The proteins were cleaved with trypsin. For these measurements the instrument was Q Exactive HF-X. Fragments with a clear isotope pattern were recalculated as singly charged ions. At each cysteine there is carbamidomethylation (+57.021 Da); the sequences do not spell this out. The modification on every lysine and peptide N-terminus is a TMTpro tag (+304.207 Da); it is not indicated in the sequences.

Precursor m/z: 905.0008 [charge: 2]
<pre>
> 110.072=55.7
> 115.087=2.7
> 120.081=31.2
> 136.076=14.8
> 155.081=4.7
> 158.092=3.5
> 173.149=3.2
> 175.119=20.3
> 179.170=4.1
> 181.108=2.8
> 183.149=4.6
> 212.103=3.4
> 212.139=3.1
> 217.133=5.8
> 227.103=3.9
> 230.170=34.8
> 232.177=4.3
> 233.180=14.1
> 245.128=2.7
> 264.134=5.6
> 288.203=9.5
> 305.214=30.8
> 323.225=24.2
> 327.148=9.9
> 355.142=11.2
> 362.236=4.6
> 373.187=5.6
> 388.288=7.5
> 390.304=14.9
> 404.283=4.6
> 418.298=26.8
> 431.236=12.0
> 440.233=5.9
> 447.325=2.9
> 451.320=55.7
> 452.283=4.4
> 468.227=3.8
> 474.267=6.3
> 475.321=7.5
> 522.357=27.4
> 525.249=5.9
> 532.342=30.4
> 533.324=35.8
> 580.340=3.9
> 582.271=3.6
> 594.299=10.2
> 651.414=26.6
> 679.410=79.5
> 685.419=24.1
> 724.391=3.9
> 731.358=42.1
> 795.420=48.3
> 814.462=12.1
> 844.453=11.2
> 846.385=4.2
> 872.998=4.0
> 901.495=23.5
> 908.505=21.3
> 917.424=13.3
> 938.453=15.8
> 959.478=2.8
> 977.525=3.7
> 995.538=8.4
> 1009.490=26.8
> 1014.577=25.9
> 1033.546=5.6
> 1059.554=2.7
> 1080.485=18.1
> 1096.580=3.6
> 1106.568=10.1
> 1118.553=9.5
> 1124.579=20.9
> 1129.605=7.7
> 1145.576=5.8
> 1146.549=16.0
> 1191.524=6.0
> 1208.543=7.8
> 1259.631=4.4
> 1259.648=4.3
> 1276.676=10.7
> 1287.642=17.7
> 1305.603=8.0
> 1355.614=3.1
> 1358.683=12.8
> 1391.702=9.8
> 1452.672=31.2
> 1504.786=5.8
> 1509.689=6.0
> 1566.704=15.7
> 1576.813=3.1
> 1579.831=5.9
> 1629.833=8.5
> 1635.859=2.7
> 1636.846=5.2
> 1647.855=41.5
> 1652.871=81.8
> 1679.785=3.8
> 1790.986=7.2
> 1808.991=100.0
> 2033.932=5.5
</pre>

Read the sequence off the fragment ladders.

Converting the precursor at m/z 905.0008 (2+) to neutral mass gives 1807.987 Da.

Starting from water plus a proton (19.018), the y series reads from the C-terminus:
y1 451.320: +432.302 = K(+304.21)
y2 522.357: +71.037 = A
y3 685.419: +163.062 = Y
y4 814.462: +129.043 = E
y5 901.495: +87.033 = S
y6 1014.577: +113.082 = L/I
y7 1129.605: +115.028 = D
y8 1276.676: +147.071 = F
y9 1391.702: +115.026 = D
Intact peptide (MH+) less the final y ion: 417.29 = L/I with the terminal +304.21

b ladder, read from the N-terminal end, beginning with a proton (1.007):
b1 418.298: +417.291 = L/I with the terminal +304.21
b2 533.324: +115.026 = D
b4 795.420: +262.096 = maybe D + F, or M + M; order not shown
b5 908.505: +113.085 = L/I
b6 995.538: +87.033 = S
b7 1124.579: +129.041 = E
b8 1287.642: +163.063 = Y
b9 1358.683: +71.041 = A
MH+ - H2O - last b ion: 432.30 = K(+304.21)

The peptide assignment is IDFDLSEYAK, for which the calculated mass is 1807.985 Da. Telling L from I takes more than these masses.

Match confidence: almost certain
Fragment assignments: imm F 120.08 | imm Y 136.08 | intact tag 305.21 | a1 390.30 | b1 418.30 | y1 451.32 | y2 522.36 | b2 533.32 | y3 685.42 | b4 795.42 | y4 814.46 | y5 901.50 | b5 908.51 | b6-H2O 977.53 | b6 995.54 | y6 1014.58 | a7 1096.58 | b7-H2O 1106.57 | b7 1124.58 | y7 1129.61 | y8-NH3 1259.65 | y8 1276.68 | b8 1287.64 | b9 1358.68 | y9 1391.70 | precursor 1808.99